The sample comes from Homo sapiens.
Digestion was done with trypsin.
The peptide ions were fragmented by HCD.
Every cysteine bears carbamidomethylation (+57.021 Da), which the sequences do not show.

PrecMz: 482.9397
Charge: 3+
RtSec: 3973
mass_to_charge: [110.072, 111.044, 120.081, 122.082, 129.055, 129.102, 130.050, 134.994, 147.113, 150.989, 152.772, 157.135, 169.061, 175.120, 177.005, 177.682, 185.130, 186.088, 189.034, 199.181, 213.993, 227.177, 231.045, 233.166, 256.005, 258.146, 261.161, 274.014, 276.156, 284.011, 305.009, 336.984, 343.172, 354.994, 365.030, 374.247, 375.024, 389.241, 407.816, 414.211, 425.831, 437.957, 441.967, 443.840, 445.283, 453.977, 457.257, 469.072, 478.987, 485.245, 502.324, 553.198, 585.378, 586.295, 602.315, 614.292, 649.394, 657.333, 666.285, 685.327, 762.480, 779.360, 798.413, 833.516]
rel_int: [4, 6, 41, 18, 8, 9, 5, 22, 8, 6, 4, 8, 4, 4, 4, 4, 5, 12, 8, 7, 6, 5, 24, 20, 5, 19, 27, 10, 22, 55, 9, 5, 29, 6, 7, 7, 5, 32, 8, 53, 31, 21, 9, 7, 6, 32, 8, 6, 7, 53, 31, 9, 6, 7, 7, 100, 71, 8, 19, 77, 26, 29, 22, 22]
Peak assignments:
ion	m/z
y1	147.113
y2	276.156
y3	389.241
y4	502.324
y5	649.394
y6	762.480
y7	833.516
b3	343.172
b4	414.211
b5	485.245
b6	614.292
b7	685.327
b8	798.413
y1-H2O	129.102
y2-H2O	258.146
a5	457.257
a6	586.295
a7	657.333
internal AL-CO	157.135
internal AL	185.130
internal LL-CO	199.181
internal LL	227.177
internal LF-CO	233.166
internal LF	261.161
internal LFL	374.247
internal ALFL	445.283
imm F	120.081
Sequence: RADAAEALFLLEK
ID confidence: very strong, 99%
Not ruled out: n/a
Chemical formula: C65H107N17O20 | Bond coverage: 10 of 12 | Protein's organism: Homo sapiens | Order not fixed by the main ion series: R1-D3